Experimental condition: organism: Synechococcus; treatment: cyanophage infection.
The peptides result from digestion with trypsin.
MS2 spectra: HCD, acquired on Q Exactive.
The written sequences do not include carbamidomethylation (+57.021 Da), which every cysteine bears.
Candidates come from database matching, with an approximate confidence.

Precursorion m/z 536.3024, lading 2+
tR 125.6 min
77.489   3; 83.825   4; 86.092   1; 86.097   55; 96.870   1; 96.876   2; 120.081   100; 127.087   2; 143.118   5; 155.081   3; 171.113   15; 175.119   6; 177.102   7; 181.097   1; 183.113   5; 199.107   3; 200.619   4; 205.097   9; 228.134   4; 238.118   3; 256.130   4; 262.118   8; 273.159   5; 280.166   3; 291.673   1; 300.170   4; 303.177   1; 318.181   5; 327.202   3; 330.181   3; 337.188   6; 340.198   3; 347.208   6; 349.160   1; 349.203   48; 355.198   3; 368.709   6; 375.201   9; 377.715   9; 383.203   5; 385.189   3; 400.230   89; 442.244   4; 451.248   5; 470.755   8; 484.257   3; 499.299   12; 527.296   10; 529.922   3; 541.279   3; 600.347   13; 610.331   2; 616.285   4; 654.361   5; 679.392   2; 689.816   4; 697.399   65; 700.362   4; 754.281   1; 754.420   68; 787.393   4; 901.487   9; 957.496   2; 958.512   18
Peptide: LGFGPTVPGAR
Confidence in the match: 99%
Lower-ranked matches: none found
Elemental formula: C49H78N14O13
Calculated mass: 1070.5873 Da
Bond coverage: 9 of 10
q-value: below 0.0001
Order not fixed by the main ion series: G9-A10
Peak assignments:
77.489   3 unknown; 83.825   4 unknown; 86.092   1 unknown; 86.097   55 L/I immonium; 96.870   1 unknown; 96.876   2 unknown; 120.081   100 F immonium; 127.087   2 internal GP-28; 143.118   5 a2; 155.081   3 internal GP; 171.113   15 b2; 175.119   6 y1; 177.102   7 internal GF-28; 181.097   1 internal PT-18; 183.113   5 unknown; 199.107   3 internal PT; 200.619   4 unknown; 205.097   9 internal GF; 228.134   4 unknown; 238.118   3 internal GPT-18; 256.130   4 internal GPT; 262.118   8 internal GFG; 273.159   5 unknown; 280.166   3 unknown; 291.673   1 y6-18^2; 300.170   4 b3-18; 303.177   1 y3; 318.181   5 b3; 327.202   3 unknown; 330.181   3 unknown; 337.188   6 unknown; 340.198   3 y7-18^2; 347.208   6 a4; 349.160   1 unknown; 349.203   48 y7^2; 355.198   3 internal GPTV; 368.709   6 y8-18^2; 375.201   9 b4; 377.715   9 y8^2; 383.203   5 y4-17; 385.189   3 unknown; 400.230   89 y4; 442.244   4 y9-18^2; 451.248   5 y9^2; 470.755   8 y10-18^2; 484.257   3 unknown; 499.299   12 y5; 527.296   10 precursor-18^2; 529.922   3 unknown; 541.279   3 unknown; 600.347   13 y6; 610.331   2 unknown; 616.285   4 unknown; 654.361   5 b7-18; 679.392   2 y7-18; 689.816   4 unknown; 697.399   65 y7; 700.362   4 unknown; 754.281   1 unknown; 754.420   68 y8; 787.393   4 unknown; 901.487   9 y9; 957.496   2 unknown; 958.512   18 y10